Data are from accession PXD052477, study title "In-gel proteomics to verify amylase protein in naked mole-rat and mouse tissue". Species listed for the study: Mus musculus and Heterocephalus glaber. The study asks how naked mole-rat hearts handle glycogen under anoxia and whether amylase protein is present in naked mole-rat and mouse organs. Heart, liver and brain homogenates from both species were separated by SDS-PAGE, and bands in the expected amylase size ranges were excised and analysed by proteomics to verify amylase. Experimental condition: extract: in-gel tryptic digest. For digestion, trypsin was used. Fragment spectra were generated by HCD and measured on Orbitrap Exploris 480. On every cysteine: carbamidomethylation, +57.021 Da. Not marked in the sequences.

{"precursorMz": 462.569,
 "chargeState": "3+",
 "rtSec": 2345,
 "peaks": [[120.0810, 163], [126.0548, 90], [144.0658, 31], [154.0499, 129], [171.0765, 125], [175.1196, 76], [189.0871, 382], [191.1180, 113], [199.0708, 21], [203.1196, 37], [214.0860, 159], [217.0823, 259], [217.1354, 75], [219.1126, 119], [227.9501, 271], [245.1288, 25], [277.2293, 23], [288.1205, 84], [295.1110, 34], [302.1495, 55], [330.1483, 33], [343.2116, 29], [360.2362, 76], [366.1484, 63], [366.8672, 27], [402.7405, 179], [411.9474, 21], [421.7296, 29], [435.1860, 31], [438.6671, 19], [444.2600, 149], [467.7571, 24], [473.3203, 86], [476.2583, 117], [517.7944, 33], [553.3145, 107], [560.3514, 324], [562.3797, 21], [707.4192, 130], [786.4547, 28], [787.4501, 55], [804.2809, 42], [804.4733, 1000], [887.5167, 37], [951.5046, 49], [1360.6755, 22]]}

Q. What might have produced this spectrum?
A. SEAFM[+15.9949]PFSIGKR, high, 99%

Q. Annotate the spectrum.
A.
mz,ion
120.08,immonium F
175.12,y1
189.09,a2
191.12,internal AF-CO
199.07,b2-H2O
217.08,b2
217.14,internal PF-CO
219.11,internal AF
245.13,internal PF
288.12,b3
295.11,internal FM[+15.9949]
343.21,y3-NH3
360.24,y3
366.15,internal AFM[+15.9949]
366.87,y9^3+
402.74,y7^2+
435.19,b4
444.26,y8-CH4SO^2+
473.32,y4
476.26,y8^2+
560.35,y5
707.42,y6
787.45,y7-NH3
804.47,y7
887.52,y8-CH4SO
951.50,y8